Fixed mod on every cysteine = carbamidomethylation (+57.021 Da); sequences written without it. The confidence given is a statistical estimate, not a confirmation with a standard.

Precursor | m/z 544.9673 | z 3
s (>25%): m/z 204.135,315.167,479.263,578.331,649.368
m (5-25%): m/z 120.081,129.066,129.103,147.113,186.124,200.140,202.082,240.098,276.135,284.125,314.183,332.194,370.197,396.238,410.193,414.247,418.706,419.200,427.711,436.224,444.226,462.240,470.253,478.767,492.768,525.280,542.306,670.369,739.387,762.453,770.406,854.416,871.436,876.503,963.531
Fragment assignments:
| m/z | ion |
|---|---|
| 147.113 | y1 |
| 204.135 | y2 |
| 332.194 | y3 |
| 479.263 | y4 |
| 578.331 | y5 |
| 649.368 | y6 |
| 762.453 | y7 |
| 876.503 | y8 |
| 963.531 | y9 |
| 414.247 | b3 |
| 542.306 | b4 |
| 670.369 | b5 |
| 871.436 | b7 |
| 436.224 | b7^2+ |
| 492.768 | b8^2+ |
| 129.103 | y1-H2O |
| 186.124 | y2-H2O |
| 314.183 | y3-H2O |
| 315.167 | y3-NH3 |
| 462.240 | y4-NH3 |
| 396.238 | b3-H2O |
| 525.280 | b4-NH3 |
| 739.387 | b6-H2O |
| 370.197 | b6-H2O^2+ |
| 854.416 | b7-NH3 |
| 427.711 | b7-NH3^2+ |
| 202.082 | int. SN |
| 276.135 | int. FQ |
| 120.081 | imm. F |
Assignment: RKEQQSNIAVFQGK
Confidence in the match: confident
Competing matches: none in contention
Mods: none; Chemical formula: C70H117N23O22; Backbone bonds with an ion: 11 of 13; Organism: Homo sapiens; Observed mass: 1631.880 Da; Order not fixed by the main ion series: R1-E3

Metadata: Species: Homo sapiens. Enzymatic digestion was performed using trypsin. Spectra were acquired by HCD fragmentation.